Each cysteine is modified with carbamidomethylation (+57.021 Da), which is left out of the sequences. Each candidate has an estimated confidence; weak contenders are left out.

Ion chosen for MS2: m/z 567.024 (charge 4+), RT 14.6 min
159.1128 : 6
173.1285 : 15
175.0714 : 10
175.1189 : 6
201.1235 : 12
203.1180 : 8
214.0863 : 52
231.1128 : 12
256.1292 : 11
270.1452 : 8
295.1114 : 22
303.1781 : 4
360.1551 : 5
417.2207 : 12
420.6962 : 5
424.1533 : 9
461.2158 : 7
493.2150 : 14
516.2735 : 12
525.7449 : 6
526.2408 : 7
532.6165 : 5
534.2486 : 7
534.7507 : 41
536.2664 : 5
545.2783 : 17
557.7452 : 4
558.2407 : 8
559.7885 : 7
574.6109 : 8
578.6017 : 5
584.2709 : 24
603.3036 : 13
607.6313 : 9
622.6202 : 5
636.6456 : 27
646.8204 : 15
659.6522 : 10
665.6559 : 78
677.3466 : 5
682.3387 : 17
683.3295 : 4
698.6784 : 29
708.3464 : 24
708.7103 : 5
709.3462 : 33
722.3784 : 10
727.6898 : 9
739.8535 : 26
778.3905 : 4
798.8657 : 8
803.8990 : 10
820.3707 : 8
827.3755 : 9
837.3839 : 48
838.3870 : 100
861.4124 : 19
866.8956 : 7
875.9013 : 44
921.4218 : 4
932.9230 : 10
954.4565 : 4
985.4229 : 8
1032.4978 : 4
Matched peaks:
838.3870,b16²⁺
875.9013,y16²⁺
584.2709,y16³⁺
173.1285,a2
201.1235,b2
932.9230,y17²⁺
827.3755,y15²⁺
270.1452,b3-H2O
798.8657,y14²⁺
866.8956,y16-H2O²⁺
677.3466,y6
778.3905,y7
Proposed sequence: LSSLNPGSDEKTEETSDEKAK
ID confidence: high, 90%
Matched intensity: 25%
Bond coverage: 8 of 20
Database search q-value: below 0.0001
Residues the ladder does not order: L1-S2, S3-L4, S8-E14, D17-K21
Likely interfering peptide: FM(ox)EYQNQR (2+, m/z 566.25): y1 175.1189, b2 295.1114, y2 303.1781, y3 417.2207, b3 424.1533, y4 545.2783, y5 708.3464, y6 837.3839

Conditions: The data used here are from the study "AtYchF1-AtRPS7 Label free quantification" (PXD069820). Organism: Arabidopsis thaliana. Sample details: material: whole seedlings; time: 11 days old. Proteins were subjected to digestion with trypsin. For these measurements the instrument was Orbitrap Fusion Lumos and fragmentation was done by HCD.